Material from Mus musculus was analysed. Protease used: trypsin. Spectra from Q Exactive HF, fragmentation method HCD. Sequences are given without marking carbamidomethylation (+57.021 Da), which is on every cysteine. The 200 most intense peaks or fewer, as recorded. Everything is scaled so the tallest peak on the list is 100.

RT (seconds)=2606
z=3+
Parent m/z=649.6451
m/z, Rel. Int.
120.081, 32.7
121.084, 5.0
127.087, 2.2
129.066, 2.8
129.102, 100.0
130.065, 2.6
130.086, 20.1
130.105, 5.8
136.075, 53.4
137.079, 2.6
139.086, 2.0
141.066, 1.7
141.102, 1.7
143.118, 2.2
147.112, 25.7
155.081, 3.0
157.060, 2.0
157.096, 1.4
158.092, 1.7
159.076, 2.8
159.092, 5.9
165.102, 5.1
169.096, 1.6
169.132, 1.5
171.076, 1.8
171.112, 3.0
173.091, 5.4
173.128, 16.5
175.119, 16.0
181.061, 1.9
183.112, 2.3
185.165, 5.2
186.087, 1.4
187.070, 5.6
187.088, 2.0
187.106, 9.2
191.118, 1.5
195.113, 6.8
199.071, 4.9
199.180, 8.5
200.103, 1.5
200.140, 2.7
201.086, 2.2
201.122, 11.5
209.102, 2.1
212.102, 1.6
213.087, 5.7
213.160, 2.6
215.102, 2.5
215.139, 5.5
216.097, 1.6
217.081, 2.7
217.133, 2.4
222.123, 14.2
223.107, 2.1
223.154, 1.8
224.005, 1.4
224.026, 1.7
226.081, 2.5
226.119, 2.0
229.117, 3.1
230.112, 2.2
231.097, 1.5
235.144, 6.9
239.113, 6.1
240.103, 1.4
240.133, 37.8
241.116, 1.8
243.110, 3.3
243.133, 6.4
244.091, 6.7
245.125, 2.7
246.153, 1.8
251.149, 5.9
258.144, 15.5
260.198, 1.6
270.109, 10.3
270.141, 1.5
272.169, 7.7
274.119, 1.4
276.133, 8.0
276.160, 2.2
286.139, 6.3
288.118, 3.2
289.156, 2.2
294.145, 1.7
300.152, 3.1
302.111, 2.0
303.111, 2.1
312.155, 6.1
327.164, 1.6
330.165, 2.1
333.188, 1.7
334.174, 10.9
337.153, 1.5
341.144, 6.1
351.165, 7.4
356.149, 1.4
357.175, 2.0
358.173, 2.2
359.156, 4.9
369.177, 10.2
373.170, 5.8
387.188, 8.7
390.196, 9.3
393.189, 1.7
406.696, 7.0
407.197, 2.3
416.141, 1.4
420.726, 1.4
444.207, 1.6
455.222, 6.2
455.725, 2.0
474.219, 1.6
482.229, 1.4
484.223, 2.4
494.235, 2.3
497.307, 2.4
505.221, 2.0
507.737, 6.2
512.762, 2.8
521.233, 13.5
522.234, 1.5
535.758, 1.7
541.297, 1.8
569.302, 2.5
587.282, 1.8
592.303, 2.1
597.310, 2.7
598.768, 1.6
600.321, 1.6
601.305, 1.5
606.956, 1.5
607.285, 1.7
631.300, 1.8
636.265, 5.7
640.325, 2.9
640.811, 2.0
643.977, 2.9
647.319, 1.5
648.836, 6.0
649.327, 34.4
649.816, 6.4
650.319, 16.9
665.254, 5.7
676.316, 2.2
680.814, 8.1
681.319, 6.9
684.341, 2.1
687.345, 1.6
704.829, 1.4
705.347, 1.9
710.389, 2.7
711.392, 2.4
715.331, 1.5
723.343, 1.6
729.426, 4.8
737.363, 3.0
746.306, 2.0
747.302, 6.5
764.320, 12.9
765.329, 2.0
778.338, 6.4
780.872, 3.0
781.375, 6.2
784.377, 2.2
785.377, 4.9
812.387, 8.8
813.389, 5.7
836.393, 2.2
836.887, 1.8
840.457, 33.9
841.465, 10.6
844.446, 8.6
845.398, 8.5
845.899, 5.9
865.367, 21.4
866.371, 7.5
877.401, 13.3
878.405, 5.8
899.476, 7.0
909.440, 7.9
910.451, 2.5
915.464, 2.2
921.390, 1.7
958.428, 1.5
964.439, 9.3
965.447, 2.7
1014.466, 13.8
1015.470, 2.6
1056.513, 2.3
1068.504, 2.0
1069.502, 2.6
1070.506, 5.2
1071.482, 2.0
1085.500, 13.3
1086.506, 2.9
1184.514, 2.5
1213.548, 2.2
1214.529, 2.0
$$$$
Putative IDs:
1. EKESLFQAHIQDMNEK | 0.99
PTMs: none
Molecular formula: C83H131N23O29S
Monoisotopic mass: 1945.9204 Da
Precursor mass error: -3.5 ppm
Matched intensity: 41%
Source protein: Golgin subfamily A member 4 (Golga4, Q91VW5)
Position in protein: 679-694
Measured neutral mass: 1945.913 Da
Stretches of unproven order: none
Labelled peaks:
120.081 → imm(F)
121.084 → imm(F) iso1
129.102 → y(1)-H2O
130.065 → y(2)-NH3++
130.086 → y(1)-NH3
130.105 → y(1)-H2O iso1
147.112 → y(1)
187.088 → y(3)-NH3++
240.133 → b(2)-H2O
241.116 → b(2)-NH3
258.144 → b(2)
276.160 → y(2)
312.155 → int(ESL-H2O)
330.165 → int(ESL)
357.175 → int(IQD)
369.177 → b(3)-H2O
373.170 → y(3)-NH3
387.188 → b(3)
390.196 → y(3)
474.219 → b(4)
494.235 → int(HIQD)
507.737 → y(8)++
521.233 → y(4)
522.234 → y(4) iso1
535.758 → b(9)++
569.302 → b(5)-H2O
592.303 → b(10)++
598.768 → y(10)-NH3++
636.265 → y(5)
643.977 → prec-NH3+++
647.319 → b(11)-H2O++
680.814 → y(11)++
681.319 → y(11)++ iso1
704.829 → b(12)-H2O++
705.347 → b(12)-NH3++
737.363 → y(12)++
746.306 → y(6)-H2O
747.302 → y(6)-NH3
764.320 → y(6)
765.329 → y(6) iso1
780.872 → y(13)++
836.393 → b(14)++
836.887 → b(14)++ iso1
845.398 → y(14)++
845.899 → y(14)++ iso1
877.401 → y(7)
878.405 → y(7) iso1
909.440 → y(15)++
915.464 → b(8)-H2O
1014.466 → y(8)
1015.470 → y(8) iso1
1070.506 → b(9)
1085.500 → y(9)
1086.506 → y(9) iso1
1213.548 → y(10)